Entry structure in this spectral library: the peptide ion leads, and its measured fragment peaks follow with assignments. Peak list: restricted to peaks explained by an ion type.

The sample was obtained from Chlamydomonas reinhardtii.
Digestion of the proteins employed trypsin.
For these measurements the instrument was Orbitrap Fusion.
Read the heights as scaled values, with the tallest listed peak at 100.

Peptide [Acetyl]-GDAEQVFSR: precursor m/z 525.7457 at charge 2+
175.119 34 y1
215.066 31 b2
258.108 51 a3
262.151 47 y2
286.103 62 b3
409.219 89 y3
415.146 39 b4
508.288 44 y4
619.320 26 y5-NH3
636.348 100 y5
765.388 91 y6
Confidence: 99%

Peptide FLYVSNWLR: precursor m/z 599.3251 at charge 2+
120.081 39 F immonium
136.076 24 Y immonium
175.119 13 y1
233.165 85 a2
261.159 35 b2
288.202 8 y2
379.202 9 y6-NH3++
588.326 10 y4
675.357 83 y5
774.426 47 y6
937.488 100 y7
Confidence: 99%

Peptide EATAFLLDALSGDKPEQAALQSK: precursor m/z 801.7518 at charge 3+
120.081 14 F immonium
173.092 36 a2
201.087 14 b2
234.145 16 y2
284.124 19 b3-H2O
320.160 16 internal-TAF
355.161 42 b4-H2O
362.203 18 y3
373.172 14 b4
502.230 48 b5-H2O
615.312 16 b6-H2O
636.334 18 y12++
679.849 20 y13++
680.352 21 y13++ 13C
736.391 17 y14++
771.911 18 y15++
829.422 55 y16++
885.966 87 y17++
934.002 18 y18-NH3++
942.507 100 y18++
971.515 39 y9
1016.042 88 y19++
1051.559 24 y20++
1052.062 37 y20++ 13C
Confidence: 99%